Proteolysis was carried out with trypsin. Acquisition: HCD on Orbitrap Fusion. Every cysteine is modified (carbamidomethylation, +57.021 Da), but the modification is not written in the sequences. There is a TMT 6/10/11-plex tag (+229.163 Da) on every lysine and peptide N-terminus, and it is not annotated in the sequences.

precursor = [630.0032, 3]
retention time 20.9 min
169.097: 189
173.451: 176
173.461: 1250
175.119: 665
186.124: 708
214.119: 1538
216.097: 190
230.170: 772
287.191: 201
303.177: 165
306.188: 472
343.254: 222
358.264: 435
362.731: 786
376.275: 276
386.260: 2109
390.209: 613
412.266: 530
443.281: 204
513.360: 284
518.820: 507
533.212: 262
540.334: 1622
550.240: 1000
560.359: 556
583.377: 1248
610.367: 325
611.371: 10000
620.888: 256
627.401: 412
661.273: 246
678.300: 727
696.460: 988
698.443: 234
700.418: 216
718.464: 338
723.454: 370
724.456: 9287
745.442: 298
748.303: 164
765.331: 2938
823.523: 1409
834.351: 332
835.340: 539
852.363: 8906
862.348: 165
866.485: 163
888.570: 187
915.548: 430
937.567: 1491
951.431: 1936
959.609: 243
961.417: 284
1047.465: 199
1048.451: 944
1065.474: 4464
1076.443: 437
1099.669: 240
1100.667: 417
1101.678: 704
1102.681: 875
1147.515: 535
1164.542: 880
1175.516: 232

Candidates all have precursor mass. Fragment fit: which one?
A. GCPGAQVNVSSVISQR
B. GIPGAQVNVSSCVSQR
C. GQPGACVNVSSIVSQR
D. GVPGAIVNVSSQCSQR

The peptide is GVPGAIVNVSSQCSQR (D). Matched b and y ions by option: 4 for A, 4 for B, 4 for C and 17 for D.

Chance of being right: 99%
Peaks accounted for:
mz,ion
175.119,y1
303.177,y2
390.209,y3
550.240,y4
678.300,y5
765.331,y6
852.363,y7
951.431,y8
1065.474,y9
1164.542,y10
287.191,b1
386.260,b2
540.334,b4
611.371,b5
724.456,b6
823.523,b7
937.567,b8
533.212,y4-NH3
661.273,y5-NH3
748.303,y6-NH3
834.351,y7-H2O
835.340,y7-NH3
1047.465,y9-H2O
1048.451,y9-NH3
1147.515,y10-NH3
358.264,a2
583.377,a5
696.460,a6
186.124,VN-CO internal
214.119,VN internal
216.097,SQ internal
230.170,tag ion